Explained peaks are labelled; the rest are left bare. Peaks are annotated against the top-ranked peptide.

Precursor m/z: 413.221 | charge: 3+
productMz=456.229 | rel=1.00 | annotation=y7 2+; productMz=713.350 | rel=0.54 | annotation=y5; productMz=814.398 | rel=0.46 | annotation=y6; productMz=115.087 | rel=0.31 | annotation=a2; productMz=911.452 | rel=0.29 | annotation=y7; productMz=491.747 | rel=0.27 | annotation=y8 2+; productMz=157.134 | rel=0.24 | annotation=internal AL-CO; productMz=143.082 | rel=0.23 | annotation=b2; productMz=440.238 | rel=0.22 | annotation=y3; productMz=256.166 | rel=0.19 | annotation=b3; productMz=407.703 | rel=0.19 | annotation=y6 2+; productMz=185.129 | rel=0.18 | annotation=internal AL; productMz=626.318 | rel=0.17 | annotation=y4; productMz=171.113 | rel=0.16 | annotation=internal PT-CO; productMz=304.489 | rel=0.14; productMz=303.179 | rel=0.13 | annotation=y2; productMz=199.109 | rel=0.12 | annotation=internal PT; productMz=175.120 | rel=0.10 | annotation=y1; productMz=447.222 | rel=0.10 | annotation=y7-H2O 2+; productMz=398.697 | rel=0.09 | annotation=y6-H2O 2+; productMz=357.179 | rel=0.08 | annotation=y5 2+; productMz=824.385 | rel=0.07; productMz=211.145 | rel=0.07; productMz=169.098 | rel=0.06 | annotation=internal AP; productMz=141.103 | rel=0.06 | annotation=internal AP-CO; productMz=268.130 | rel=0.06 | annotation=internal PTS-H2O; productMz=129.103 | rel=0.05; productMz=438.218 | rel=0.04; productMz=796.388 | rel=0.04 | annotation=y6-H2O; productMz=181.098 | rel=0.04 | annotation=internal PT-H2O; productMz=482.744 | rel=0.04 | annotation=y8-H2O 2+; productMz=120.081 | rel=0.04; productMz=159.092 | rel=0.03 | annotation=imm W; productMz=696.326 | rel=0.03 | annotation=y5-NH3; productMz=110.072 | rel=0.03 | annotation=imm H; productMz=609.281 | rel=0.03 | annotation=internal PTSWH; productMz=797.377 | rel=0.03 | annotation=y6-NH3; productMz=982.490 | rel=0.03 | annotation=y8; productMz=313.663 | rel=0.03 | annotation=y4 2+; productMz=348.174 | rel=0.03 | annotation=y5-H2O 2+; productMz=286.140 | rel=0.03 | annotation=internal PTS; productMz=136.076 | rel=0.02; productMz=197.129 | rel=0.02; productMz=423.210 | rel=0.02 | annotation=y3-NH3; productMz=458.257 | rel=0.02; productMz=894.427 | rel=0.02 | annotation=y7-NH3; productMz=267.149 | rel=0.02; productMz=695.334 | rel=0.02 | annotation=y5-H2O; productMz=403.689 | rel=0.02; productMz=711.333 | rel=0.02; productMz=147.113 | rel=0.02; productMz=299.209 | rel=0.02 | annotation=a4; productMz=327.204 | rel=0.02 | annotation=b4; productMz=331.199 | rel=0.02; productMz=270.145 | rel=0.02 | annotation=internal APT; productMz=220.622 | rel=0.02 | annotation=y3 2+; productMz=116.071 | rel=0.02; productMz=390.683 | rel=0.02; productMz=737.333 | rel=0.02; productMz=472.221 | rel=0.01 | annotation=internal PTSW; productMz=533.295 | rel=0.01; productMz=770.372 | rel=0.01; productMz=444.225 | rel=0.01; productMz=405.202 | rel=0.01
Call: AALAPTSWHQR
Est. probability: 99%
Chemical formula: C55H84N18O15; Share of listed intensity explained: 89%; Source protein: Protein cordon-bleu (COBL, O75128); Organism: Homo sapiens; Observed mass: 1236.641 Da

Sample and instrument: Taxonomy: Homo sapiens. Fragmentation by HCD.